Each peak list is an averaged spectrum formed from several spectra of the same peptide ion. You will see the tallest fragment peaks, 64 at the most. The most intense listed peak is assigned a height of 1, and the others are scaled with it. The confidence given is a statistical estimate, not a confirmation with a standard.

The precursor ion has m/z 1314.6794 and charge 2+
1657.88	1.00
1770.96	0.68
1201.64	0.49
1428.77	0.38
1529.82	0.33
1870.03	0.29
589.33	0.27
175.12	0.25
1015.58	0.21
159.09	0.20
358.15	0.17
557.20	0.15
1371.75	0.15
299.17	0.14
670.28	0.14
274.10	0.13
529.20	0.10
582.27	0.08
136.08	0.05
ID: SEGWN(deam)IAVLGATGAVGEALLETLAER
Match probability: 0.90
Monoisotopic mass: 2627.3443 Da | Explained intensity: 90%
Identified fragments: {"y17": 1657.88, "y18": 1770.96, "y11": 1201.64, "y14": 1428.77, "y15": 1529.82, "y19": 1870.03, "y5": 589.33, "y1": 175.12, "y9": 1015.58, "imm(W)": 159.09, "b5-18": 557.20, "y13": 1371.75, "b6-18": 670.28, "b3": 274.10}

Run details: Biological source: Escherichia coli. The experiment used HCD for fragmentation.